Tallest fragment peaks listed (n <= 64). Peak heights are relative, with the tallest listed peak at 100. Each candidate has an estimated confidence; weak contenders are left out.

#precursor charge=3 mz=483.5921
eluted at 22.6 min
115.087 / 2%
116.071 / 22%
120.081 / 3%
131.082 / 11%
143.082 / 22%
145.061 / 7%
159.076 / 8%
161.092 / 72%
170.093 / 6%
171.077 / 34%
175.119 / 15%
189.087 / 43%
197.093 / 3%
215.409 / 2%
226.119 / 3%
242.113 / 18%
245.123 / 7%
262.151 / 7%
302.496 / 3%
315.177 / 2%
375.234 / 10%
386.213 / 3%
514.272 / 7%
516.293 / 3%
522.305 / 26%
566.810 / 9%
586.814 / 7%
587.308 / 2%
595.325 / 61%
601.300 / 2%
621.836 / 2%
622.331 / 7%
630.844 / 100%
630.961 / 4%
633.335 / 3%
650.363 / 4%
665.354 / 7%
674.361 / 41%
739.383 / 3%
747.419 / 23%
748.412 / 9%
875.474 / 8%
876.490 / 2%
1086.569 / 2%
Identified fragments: 175.119 is y1 +R, 262.151 is y2 +S, 375.234 is y3 +I, 522.305 is y4 +F, 650.363 is y5 +Q, 747.419 is y6 +P, 875.474 is y7 +Q, 516.293 is y8 2+ +R, 566.810 is y9 2+ +T, 595.325 is y10 2+ +G, 630.844 is y11 2+ +A, 674.361 is y12 2+ +S, 189.087 is b2 +TS, 245.123 is y2-NH3, 633.335 is y5-NH3, 586.814 is y10-NH3 2+, 621.836 is y11-H2O 2+, 622.331 is y11-NH3 2+, 665.354 is y12-H2O 2+, 171.077 is b2-H2O, 242.113 is b3-H2O, 161.092 is a2, 131.082 is SA-CO internal, 159.076 is SA internal, 226.119 is QP internal, 315.177 is GTR internal, 386.213 is TRQ internal, 120.081 is imm(F)
Leading candidate: TSAGTRQPQFISR
Probability: 0.99
Bond coverage: 12 of 12
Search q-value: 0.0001
Source protein: Vitronectin (VTN, P04004)
Organism: Homo sapiens
Neutral mass: 1447.754 Da

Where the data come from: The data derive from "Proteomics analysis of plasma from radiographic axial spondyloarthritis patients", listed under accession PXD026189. The biological material was derived from Homo sapiens. Sample details: material: depleted plasma; treatment: adalimumab; clinical group: axial spondyloarthritis, responder. The proteins had been digested by trypsin. The instrument in this experiment was Q Exactive HF.